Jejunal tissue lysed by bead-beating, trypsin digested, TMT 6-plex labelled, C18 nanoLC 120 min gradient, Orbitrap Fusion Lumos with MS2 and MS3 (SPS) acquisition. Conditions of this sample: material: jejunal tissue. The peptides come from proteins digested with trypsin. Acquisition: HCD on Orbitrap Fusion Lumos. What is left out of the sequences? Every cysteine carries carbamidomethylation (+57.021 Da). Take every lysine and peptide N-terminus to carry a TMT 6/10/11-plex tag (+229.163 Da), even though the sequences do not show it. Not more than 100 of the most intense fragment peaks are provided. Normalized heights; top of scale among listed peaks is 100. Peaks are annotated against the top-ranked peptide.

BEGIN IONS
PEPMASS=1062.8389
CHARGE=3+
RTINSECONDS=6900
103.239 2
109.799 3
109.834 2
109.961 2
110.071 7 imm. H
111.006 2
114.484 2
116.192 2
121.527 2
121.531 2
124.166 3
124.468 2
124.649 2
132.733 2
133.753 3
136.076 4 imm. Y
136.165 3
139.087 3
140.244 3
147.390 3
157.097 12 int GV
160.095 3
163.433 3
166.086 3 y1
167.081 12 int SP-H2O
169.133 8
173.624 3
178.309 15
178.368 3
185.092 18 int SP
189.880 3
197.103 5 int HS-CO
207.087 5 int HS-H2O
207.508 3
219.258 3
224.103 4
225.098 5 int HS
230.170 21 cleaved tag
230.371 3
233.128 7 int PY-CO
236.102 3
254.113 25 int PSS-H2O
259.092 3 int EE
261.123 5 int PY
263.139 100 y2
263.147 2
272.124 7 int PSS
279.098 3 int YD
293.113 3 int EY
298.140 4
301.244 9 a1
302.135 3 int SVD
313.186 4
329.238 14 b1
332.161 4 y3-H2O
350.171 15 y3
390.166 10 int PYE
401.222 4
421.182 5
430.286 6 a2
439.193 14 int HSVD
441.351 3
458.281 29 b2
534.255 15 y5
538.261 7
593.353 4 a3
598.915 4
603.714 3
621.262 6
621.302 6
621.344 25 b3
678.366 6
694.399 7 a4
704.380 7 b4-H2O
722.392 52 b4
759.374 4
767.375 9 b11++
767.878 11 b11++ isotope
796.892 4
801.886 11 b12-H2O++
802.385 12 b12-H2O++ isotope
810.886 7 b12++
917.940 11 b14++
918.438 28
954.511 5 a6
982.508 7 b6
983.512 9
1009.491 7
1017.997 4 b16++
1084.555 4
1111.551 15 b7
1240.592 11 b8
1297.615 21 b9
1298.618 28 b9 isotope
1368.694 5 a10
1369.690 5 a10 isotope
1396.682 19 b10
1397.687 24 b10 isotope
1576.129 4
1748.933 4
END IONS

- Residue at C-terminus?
  Phenylalanine, i.e. F.

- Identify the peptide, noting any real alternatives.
  VEYTPYEEGVHSVDVTYDGSPVPSSPF - secure

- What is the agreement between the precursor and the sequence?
  Using the theoretical m/z of 1062.8379, one obtains an error of +0.9 ppm.

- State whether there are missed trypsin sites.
  Zero missed sites.

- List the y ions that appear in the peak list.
  y1, y2, y3 and y5.